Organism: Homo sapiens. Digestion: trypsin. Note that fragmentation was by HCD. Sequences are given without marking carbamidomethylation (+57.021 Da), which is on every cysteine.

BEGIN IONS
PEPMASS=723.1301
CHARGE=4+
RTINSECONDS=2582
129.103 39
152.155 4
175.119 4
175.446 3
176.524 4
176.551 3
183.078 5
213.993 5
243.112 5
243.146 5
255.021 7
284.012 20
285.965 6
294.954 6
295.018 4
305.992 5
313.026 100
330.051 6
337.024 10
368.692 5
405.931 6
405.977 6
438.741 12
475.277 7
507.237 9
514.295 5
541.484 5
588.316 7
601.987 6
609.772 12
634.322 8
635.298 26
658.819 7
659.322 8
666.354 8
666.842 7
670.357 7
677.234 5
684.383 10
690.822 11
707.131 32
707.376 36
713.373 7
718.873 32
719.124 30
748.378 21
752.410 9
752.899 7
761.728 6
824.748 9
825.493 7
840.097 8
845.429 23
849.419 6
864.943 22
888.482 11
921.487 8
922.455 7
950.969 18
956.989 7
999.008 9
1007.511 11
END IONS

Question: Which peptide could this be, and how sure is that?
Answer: INKHNNQQALSHSIEEGLKIQAM[Oxidation]NR
ID confidence: 99%
Not ruled out: nothing close

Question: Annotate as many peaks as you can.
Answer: 707.38: precursor-CH4SO++++ M+1 | 707.13: precursor-CH4SO++++ | 718.87: precursor-NH3++++ | 719.12: precursor-NH3++++ M+1 | 635.30: y5 | 845.43: y22+++ | 864.94: y15++ | 748.38: y6 | 950.97: b17++ | 438.74: y7++ | 1007.51: b18++ | 684.38: y6-CH4SO | 999.01: b18-NH3++ | 507.24: y4 | 752.41: b20+++ | 634.32: b17+++ | 921.49: y16++ | 752.90: y13++ | 956.99: y17++ | 588.32: y10++ | 922.46: b16++ | 475.28: b4-H2O | 761.73: y20+++ | 175.12: y1

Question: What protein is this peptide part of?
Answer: E3 ubiquitin-protein ligase RING2 (RNF2, Q99496), residues 131 to 155.

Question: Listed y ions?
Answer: y1, y4, y5, y6, y7, y10, y13, y15, y16, y17, y20 and y22.

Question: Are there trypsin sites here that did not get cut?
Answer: Total missed: 2 (after K3 and K19).